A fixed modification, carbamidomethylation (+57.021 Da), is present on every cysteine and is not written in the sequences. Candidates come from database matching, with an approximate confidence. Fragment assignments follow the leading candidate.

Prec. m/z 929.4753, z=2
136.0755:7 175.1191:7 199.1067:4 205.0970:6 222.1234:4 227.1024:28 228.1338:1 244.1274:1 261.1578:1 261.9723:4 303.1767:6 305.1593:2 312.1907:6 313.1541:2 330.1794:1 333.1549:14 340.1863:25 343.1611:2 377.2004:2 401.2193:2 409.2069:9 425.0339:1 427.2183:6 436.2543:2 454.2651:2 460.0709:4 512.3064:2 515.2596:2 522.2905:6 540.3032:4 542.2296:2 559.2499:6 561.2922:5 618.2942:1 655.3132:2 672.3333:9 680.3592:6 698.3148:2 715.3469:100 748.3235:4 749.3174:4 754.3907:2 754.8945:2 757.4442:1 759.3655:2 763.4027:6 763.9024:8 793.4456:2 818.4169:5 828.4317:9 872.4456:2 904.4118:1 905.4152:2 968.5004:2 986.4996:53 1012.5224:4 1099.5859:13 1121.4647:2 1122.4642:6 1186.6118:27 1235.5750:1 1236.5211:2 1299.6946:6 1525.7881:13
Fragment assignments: y1 = 175.1191 | y2 = 303.1767 | y7 = 618.2942 | y8 = 715.3469 | y9 = 828.4317 | y11 = 986.4996 | y12 = 1099.5859 | y13 = 1186.6118 | y14 = 1299.6946 | y16 = 1525.7881 | y16++ = 763.4027 | b2 = 205.0970 | b3 = 333.1549 | b5 = 559.2499 | b6 = 672.3333 | b7 = 759.3655 | b8 = 872.4456 | y8-NH3 = 698.3148 | y16-H2O++ = 754.3907 | y16-NH3++ = 754.8945 | y17-H2O++ = 818.4169 | b6-NH3 = 655.3132 | a3 = 305.1593 | int(PE-CO) = 199.1067 | int(PE) = 227.1024 | int(TIP) = 312.1907 | int(PEI) = 340.1863 | int(PEIS) = 427.2183 | int(PEISI) = 540.3032 | y16++ isotope = 763.9024
Peptide: FGQPEISIGTIPGGGGSQR [0.99]
Modifications: none | Formula: C80H128N24O27 | Intensity explained: 79% | Bond coverage: 11 of 18 | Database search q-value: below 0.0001 | Source protein: Probable enoyl-CoA hydratase, mitochondrial (TRIADDRAFT_52223, B3RM37) | Protein positions: 174-192 | Observed mass: 1856.936 Da | Residues whose order the peaks leave open: F1-G2, P4-E5, G9-T10, G13-S17

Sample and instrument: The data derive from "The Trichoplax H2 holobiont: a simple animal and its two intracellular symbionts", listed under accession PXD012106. Species: Trichoplax sp. H2. Experimental condition: material: whole animals. For digestion, trypsin was used. Instrument = Q Exactive; fragmentation = HCD.